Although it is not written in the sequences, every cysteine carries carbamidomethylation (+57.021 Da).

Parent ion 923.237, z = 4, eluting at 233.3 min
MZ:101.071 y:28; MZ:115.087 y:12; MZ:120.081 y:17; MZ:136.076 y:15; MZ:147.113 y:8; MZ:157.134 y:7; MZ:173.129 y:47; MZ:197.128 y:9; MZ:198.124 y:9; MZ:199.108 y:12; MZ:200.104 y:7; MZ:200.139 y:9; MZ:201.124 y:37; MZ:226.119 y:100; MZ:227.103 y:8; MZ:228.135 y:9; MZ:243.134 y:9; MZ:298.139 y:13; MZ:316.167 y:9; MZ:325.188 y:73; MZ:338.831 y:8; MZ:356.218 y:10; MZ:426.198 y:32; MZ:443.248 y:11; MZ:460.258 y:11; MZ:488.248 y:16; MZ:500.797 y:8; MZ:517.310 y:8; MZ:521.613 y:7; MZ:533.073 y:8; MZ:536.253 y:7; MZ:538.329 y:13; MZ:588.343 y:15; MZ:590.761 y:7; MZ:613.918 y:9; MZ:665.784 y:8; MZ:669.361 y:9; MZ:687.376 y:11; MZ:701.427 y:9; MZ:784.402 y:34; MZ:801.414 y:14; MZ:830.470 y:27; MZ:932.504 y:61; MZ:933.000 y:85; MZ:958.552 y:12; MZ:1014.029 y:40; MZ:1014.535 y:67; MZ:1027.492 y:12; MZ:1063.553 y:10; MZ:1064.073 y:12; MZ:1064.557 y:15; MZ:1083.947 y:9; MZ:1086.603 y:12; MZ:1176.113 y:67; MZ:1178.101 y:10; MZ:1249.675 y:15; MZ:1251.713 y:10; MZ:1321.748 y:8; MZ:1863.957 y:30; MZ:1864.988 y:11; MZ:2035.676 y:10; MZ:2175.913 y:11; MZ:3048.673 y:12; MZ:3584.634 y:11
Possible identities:
1. TVLELMNPEAQLPQVYPFAADLYQKELATLQR (confidence 90%)
Theoretical neutral mass: 3688.9175 Da | Explained intensity: 65% | Cleavages seen: 15 of 31 | Protein match: Ras GTPase-activating-like protein IQGAP1 (IQGAP1, P46940) | Taxon: Homo sapiens | Residues whose order the peaks leave open: T1-V2, L3-E4, L5-M6, P8-E9, A10-L12, P13-Q14, P17-L22, Y23-Q24, T29-R32
Interpreted peaks:
y(16)++ M+1 933.00
internal-PQV 325.19
y(20)++ 1176.11
y(17)++ M+1 1014.54
y(16)++ 932.50
a(2) 173.13
y(17)++ 1014.03
b(2) 201.12
y(20)+++ 784.40
internal-PEAQ 426.20
immonium Q 101.07
y(7) 830.47
immonium F 120.08
internal-PQVY 488.25
y(5) 588.34
y(10) 1249.68
immonium Y 136.08
b(7) 801.41
b(5)-H2O 538.33
internal-PEA 298.14
b(9) 1027.49
y(8) 958.55
b(6) 687.38
b(4) 443.25
internal-LEL 356.22
y(18)++ 1063.55
y(6) 701.43
internal-PFA 316.17
b(6)-H2O 669.36
y(4) 517.31

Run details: In terms of species, the sample is from Homo sapiens. Recorded for this sample: material: peripheral blood mononuclear cells; treatment: inflammatory stimulation plus dexamethasone; extract: cytoplasmic proteins. The enzyme used for digestion was trypsin. Fragmentation technique: HCD.